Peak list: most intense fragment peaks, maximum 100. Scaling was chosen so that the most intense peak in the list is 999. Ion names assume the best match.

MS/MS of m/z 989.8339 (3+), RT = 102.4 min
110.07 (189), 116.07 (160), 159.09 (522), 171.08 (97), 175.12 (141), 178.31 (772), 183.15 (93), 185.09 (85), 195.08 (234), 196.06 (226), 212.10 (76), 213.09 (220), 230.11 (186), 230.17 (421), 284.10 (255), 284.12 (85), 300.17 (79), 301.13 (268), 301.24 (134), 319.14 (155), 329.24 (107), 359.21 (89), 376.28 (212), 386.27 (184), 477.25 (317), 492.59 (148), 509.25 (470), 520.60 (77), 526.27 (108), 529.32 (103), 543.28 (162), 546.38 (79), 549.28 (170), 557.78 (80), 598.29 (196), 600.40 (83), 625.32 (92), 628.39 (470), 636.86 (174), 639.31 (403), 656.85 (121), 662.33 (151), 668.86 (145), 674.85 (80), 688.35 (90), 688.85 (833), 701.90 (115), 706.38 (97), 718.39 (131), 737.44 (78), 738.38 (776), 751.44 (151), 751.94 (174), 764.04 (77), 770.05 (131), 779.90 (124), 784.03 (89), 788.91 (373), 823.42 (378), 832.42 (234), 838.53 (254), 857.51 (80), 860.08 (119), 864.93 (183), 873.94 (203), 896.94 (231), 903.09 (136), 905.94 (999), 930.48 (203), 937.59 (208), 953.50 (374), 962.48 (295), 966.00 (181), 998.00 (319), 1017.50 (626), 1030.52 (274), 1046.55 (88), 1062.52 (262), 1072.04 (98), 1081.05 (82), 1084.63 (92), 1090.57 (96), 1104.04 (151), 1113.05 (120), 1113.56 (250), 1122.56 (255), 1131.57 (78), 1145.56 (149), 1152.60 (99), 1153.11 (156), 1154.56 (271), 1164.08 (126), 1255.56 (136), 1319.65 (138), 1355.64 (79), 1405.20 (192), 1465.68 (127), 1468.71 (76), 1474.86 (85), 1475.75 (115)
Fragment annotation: 116.07 = y1 | 159.09 = immonium W | 212.10 = y2-H2O | 213.09 = y2-NH3 | 230.11 = y2 | 230.17 = whole tag | 300.17 = LW internal | 301.13 = WN internal | 386.27 = b1 | 509.25 = b7 2+ | 557.78 = b8 2+ | 639.31 = b9 2+ | 688.85 = b10 2+ | 738.38 = b11 2+ | 779.90 = b12-H2O 2+ | 788.91 = b12 2+ | 823.42 = b13-H2O 2+ | 832.42 = b13 2+ | 896.94 = b14-H2O 2+ | 905.94 = b14 2+ | 953.50 = b7-CH4SO | 962.48 = b15 2+ | 998.00 = b16 2+ | 1017.50 = b7 | 1062.52 = b17 2+ | 1104.04 = b18-H2O 2+ | 1113.05 = b18 2+ | 1113.56 = b18 2+ 13C | 1154.56 = b19-H2O 2+ | 1475.75 = b11
Peptide: (+229.16)-RPASNM(+15.99)DPYVVTSM(+15.99)IAETTLLWNP (confidence 99%)
Molecular formula: C128[13C]4H208N31[15N]O41S2
Theoretical neutral mass: 2966.4721 Da
Precursor error: +2.6 ppm
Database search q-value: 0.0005
Observed mass: 2966.480 Da
Residues whose order the peaks leave open: P2-D7, T19-W22

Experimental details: Taxon: Arabidopsis thaliana. Experimental condition: strain: Col-4; material: seedlings; genotype: wild type; medium: half-strength Murashige and Skoog, 1% sucrose, agar; fraction: 5. Cleavage enzyme: trypsin. These are HCD spectra acquired on Orbitrap Fusion Lumos.